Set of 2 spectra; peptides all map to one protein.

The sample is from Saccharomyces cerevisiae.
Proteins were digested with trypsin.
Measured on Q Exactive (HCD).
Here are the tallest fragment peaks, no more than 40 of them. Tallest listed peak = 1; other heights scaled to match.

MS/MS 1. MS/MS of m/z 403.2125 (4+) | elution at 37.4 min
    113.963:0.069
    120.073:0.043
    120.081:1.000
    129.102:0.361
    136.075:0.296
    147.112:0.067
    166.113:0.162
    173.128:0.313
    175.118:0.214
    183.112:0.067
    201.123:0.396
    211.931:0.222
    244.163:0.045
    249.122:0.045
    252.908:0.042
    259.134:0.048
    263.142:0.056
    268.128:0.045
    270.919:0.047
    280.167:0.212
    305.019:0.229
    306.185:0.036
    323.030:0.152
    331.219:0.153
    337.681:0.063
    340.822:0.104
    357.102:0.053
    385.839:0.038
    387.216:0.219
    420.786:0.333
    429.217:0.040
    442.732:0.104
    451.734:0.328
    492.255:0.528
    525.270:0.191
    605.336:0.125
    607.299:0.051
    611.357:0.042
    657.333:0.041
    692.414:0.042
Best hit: FKPSTFEVDLDRR
ID confidence: 0.99
Peaks accounted for:
ion	m/z
y1 +R	175.118
y2 +R	331.219
y2++	166.113
y4++ +LD	280.167
y5++ +D	337.681
y6++ +V	387.216
y7++ +E	451.734
y8++ +F	525.270
y3-NH3	429.217
y5-NH3	657.333
y7-H2O++	442.732
int TF	249.122
imm. F	120.081

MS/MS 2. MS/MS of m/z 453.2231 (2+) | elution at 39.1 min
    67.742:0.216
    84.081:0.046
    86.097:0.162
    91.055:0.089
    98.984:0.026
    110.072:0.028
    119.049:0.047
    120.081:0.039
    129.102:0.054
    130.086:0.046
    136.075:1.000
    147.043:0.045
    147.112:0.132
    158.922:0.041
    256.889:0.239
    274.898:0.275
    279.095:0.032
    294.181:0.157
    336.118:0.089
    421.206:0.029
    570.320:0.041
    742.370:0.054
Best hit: YGDYLFK
ID confidence: 0.98
Peaks accounted for:
ion	m/z
y1 +K	147.112
y2 +F	294.181
y6	742.370
b3 +YGD	336.118
y1-H2O	129.102
y1-NH3	130.086
int DY	279.095
imm. K-NH3	84.081
imm. L/I	86.097
imm. F	120.081
imm. Y	136.075

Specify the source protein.
E3 ubiquitin-protein ligase PEP5 (PEP5, P12868).

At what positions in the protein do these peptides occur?
YGDYLFK (389-395), FKPSTFEVDLDRR (594-606).

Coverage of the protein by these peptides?
20 of 1029 residues (2%).